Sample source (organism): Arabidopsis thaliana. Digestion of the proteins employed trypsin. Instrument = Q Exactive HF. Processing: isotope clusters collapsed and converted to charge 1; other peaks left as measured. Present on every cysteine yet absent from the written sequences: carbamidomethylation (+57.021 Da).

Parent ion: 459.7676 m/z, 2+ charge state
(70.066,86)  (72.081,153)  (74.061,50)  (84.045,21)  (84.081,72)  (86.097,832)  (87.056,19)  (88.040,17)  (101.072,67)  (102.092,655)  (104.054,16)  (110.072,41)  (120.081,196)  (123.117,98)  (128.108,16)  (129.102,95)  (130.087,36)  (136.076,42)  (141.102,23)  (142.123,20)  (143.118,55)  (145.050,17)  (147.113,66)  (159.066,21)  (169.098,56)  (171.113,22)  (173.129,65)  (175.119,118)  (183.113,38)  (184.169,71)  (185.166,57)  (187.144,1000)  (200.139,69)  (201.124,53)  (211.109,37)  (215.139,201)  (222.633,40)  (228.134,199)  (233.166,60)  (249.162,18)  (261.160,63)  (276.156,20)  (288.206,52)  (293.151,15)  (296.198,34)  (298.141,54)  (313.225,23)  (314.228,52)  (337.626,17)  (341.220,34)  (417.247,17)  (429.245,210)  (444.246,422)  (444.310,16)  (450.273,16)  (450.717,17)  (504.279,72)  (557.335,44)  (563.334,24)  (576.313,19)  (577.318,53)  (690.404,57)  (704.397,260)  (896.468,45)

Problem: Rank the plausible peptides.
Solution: TIFLPAEK
Assignment confidence: very strong

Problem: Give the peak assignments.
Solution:
70.066,imm. P
74.061,a(1)
84.045,imm. E-H2O
84.081,imm. K-NH3
86.097,imm. L/I
120.081,imm. F
129.102,y(1)-H2O
130.087,y(1)-NH3
141.102,int(PA-CO)
147.113,y(1)
169.098,int(PA)
187.144,a(2)
215.139,b(2)
233.166,int(IF-CO)
261.160,int(IF)
276.156,y(2)
298.141,int(PAE)
444.246,y(4)
557.335,y(5)
704.397,y(6)

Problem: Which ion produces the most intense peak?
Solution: The peak at m/z 187.144 is a(2): the first 2 residues (TI), charge 1+, minus CO.